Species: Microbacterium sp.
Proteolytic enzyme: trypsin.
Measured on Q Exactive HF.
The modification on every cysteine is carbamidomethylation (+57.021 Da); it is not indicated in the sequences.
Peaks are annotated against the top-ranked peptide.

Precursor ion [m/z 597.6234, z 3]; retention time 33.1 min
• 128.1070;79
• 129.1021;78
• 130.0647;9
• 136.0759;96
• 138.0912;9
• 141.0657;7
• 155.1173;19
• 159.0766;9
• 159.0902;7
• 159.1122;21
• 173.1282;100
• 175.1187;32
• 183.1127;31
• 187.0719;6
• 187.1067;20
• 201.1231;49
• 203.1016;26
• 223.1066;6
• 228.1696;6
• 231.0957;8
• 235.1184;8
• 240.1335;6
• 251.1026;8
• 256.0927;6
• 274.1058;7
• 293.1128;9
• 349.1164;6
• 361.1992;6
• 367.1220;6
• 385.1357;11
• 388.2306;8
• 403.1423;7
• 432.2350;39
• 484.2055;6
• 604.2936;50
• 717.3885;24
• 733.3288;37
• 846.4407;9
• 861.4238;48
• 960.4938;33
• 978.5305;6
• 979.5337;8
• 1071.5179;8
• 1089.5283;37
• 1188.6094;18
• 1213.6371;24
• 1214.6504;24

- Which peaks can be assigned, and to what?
  y1 +R = 175.1187; y2 +W = 361.1992; y3 +A = 432.2350; y5 +GD = 604.2936; y6 +E = 733.3288; y7 +K = 861.4238; y8 +V = 960.4938; y9 +E = 1089.5283; y10 +V = 1188.6094; b2 +VT = 201.1231; y9-H2O = 1071.5179; b2-H2O = 183.1127; b5-H2O = 484.2055; a2 = 173.1282; internal GT-H2O = 141.0657; internal GT = 159.0766; internal EG = 187.0719; internal VK = 228.1696; internal DGT-H2O = 256.0927; internal DGT = 274.1058; W immonium = 159.0902

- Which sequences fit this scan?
  VTEDGTVEVKEGDAWR (very high)